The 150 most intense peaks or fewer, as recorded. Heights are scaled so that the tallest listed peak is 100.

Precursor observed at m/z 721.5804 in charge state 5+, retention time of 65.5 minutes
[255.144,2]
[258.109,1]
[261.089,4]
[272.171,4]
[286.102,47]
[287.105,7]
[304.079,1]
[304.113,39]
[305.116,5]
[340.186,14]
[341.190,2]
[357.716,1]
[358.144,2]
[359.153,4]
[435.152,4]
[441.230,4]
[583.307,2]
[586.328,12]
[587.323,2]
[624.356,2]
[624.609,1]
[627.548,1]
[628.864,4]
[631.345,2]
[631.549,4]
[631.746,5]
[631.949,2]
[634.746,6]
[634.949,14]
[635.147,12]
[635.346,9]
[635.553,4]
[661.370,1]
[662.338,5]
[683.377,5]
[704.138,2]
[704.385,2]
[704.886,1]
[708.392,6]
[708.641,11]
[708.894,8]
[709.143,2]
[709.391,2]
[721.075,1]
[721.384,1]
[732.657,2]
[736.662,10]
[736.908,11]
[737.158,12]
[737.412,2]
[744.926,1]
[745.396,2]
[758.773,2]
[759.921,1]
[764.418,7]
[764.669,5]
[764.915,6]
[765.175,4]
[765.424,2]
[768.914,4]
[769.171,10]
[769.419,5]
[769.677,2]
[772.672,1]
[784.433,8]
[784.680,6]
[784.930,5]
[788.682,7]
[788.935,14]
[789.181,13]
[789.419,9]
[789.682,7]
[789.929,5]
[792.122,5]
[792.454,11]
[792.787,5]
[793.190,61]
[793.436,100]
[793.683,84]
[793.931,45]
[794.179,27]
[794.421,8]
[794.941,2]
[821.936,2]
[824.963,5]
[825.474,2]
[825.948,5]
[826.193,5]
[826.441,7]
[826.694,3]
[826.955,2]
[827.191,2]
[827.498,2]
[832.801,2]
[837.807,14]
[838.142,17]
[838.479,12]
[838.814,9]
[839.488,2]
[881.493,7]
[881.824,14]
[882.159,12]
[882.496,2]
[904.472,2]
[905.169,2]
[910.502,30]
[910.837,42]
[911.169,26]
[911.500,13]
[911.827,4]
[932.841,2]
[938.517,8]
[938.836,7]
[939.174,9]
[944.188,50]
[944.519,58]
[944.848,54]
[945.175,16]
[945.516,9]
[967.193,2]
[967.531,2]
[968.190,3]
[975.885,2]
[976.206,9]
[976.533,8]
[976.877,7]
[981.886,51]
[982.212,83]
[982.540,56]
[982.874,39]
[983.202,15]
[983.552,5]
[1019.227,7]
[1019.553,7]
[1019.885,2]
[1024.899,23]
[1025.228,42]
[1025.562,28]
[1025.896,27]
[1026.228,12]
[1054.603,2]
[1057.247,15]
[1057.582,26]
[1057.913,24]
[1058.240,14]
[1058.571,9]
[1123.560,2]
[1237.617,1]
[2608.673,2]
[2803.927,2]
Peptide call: SSEMPELTSMHTLLLREHNRLATELKSLNPR
Estimated probability: 90%
Elemental formula: C153H259N47O49S2 | Calculated mass: 3602.8661 Da | Bonds covered: 14 of 30 | Protein: Myeloperoxidase (MPO, P05164) | Position in protein: 406-436 | Observed mass: 3602.866 Da | Residues whose order the peaks leave open: S1-E3, T12-E17, H18-E24, S27-N29, P30-R31
Ion assignments: 982.212 y25^3+ isotope, 944.519 y24^3+ isotope, 982.540 y25^3+ 2nd isotope, 944.848 y24^3+ 2nd isotope, 981.886 y25^3+, 944.188 y24^3+, 286.102 b3-18, 910.837 y23^3+ isotope, 1025.228 y26^3+ isotope, 982.874 y25^3+ 3rd isotope, 304.113 b3, 910.502 y23^3+, 1025.562 y26^3+ 2nd isotope, 1025.896 y26^3+ 3rd isotope, 1057.582 y27^3+ isotope, 911.169 y23^3+ 2nd isotope, 1057.913 y27^3+ 2nd isotope, 1024.899 y26^3+, 838.142 y21^3+ isotope, 945.175 y24^3+ 3rd isotope, 1057.247 y27^3+, 837.807 y21^3+, 881.824 y22^3+ isotope, 340.186 internal PEL, 1058.240 y27^3+ 3rd isotope, 911.500 y23^3+ 3rd isotope, 586.328 y5, 882.159 y22^3+ 2nd isotope, 838.479 y21^3+ 2nd isotope, 792.454 y20^3+ isotope, 838.814 y21^3+ 3rd isotope, 881.493 y22^3+, 287.105 b3-18 isotope, 792.787 y20^3+ 2nd isotope, 792.122 y20^3+, 305.116 b3 isotope, 824.963 y14^2+, 441.230 internal PELT, 272.171 y2, 435.152 b4, 882.496 y22^3+ 3rd isotope, 341.190 internal PEL isotope, 358.144 internal EMP, 255.144 y2-17, 827.498 y7, 357.716 y6^2+

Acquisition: The sample was sourced from Homo sapiens. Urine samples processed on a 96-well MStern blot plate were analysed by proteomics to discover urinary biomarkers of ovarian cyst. Conditions of this sample: material: urine; method: MStern blot, Q Exactive, 75 min gradient, DDA. The sample was digested using trypsin. Tandem mass spectra were obtained by HCD.